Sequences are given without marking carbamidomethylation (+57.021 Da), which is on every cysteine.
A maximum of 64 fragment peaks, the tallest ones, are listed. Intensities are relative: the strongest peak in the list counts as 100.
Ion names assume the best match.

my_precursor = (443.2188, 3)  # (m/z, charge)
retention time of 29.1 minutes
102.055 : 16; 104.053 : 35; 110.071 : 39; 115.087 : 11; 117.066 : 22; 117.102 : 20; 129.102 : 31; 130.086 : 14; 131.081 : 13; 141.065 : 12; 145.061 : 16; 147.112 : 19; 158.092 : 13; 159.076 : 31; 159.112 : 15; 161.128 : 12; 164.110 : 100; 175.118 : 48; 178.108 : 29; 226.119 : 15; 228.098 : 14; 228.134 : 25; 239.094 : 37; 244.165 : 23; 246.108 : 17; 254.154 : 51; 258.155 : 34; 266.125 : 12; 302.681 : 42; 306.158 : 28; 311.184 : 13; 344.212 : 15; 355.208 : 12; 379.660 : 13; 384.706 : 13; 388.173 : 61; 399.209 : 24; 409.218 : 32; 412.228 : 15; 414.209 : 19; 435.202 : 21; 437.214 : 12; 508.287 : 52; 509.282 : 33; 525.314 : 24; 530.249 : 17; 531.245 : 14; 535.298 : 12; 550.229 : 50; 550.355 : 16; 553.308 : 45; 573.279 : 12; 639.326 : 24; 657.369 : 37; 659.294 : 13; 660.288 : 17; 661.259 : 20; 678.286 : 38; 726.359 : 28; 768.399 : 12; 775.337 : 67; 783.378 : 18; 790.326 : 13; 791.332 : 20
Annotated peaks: y1 (175.118), y2 (306.158), y3 (435.202), y4 (550.229), y5 (678.286), y6 (775.337), y6++ (388.173), b2 (258.155), b3 (355.208), b3++ (178.108), b5 (553.308), y1-NH3 (158.092), y5-NH3 (661.259), y6-NH3++ (379.660), b5-H2O (535.298), a5 (525.314), prec-H2O+++ (437.214), imm. E (102.055), imm. M (104.053)
Best candidate: RTPPTPQDEMR
How sure: confident
Mods: none | Elemental formula: C54H90N18O19S | Error: -0.3 ppm | Backbone bonds with an ion: 8 of 10 | From protein: phosphoenolpyruvate carboxylase (AXG93_2442s1010, A0A176VE82) | Residues: 497-507 | Protein's organism: Marchantia polymorpha | Precursor neutral mass: 1326.635 Da

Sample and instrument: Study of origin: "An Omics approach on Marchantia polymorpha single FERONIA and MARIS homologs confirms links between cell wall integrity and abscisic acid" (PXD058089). The sample derives from Marchantia polymorpha. Protease: trypsin. Spectra were acquired by HCD fragmentation; the instrument was Q Exactive Plus.